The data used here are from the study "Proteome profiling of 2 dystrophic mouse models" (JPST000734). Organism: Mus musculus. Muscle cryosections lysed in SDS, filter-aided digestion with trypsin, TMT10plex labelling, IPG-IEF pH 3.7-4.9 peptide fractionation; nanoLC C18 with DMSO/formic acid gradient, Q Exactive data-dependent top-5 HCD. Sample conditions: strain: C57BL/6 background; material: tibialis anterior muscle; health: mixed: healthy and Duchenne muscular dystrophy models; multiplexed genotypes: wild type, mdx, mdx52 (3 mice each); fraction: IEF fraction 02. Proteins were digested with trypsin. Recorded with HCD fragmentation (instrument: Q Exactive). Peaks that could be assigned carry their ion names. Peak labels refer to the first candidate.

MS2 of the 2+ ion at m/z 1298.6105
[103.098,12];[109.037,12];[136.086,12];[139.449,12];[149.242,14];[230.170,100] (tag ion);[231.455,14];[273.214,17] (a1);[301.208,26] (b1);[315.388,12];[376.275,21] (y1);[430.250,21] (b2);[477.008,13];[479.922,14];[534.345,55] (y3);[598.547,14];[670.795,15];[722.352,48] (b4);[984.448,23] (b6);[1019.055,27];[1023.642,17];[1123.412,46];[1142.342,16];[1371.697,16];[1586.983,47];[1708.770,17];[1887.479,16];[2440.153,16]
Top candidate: [TMT6plex]-AEYEFDSPYWDDISDSAK[TMT6plex]
Assignment confidence: highly likely, 90%
Precursor mass error: +0.2 ppm; Cleavages seen: 6 of 17; Precursor neutral mass: 2595.206 Da; Order taken from the database: Y3-E4, F5-D6, S7-D15, S16-A17